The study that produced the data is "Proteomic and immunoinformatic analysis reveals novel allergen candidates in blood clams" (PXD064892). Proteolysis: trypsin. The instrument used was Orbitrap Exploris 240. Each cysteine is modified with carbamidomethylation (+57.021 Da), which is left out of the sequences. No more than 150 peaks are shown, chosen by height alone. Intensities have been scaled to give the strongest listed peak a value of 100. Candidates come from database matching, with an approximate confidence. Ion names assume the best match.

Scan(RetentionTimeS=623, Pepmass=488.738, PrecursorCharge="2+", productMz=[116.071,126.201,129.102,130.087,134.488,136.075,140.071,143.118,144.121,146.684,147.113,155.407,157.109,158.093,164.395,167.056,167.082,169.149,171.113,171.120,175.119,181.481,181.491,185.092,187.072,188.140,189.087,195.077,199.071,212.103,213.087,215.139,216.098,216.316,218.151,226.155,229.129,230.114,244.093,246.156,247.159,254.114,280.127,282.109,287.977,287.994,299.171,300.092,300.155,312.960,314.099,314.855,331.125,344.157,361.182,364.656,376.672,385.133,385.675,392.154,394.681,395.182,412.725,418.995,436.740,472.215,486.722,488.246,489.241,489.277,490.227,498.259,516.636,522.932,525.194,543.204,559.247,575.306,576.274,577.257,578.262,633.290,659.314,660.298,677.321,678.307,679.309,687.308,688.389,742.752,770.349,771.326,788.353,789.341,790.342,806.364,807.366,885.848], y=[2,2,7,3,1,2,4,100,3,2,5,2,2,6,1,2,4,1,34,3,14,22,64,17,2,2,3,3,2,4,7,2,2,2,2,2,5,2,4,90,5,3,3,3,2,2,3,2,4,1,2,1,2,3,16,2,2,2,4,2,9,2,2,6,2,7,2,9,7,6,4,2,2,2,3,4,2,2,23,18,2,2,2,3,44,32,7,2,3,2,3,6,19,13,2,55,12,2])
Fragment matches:
y1	175.119
y2	246.156
y3	361.182
y5	577.257
y6	678.307
y7	806.364
b2	171.113
b3	299.171
y1-H2O	157.109
y1-NH3	158.093
y2-NH3	229.129
y3-NH3	344.157
y4-H2O	472.215
y5-H2O	559.247
y5-H2O++	280.127
y6-H2O	660.298
y7-H2O	788.353
y7-NH3	789.341
y7-H2O++	394.681
a2	143.118
DA internal	187.072
TS internal	189.087
QT-H2O internal	212.103
QT internal	230.114
a2 isotope	144.121
y2 isotope	247.159
y7-H2O++ isotope	395.182
y5 isotope	578.262
y6 isotope	679.309
y7-NH3 isotope	790.342
y7 isotope	807.366
Possible sequences:
  GLQTSEDAR - confident
Chemical formula: C38H65N13O17; Intensity explained: 58%; Bond coverage: 6 of 8; Observed mass: 975.461 Da; Peptide ends: one end was not made by the enzyme; Order taken from the database: G1-L2, S5-E6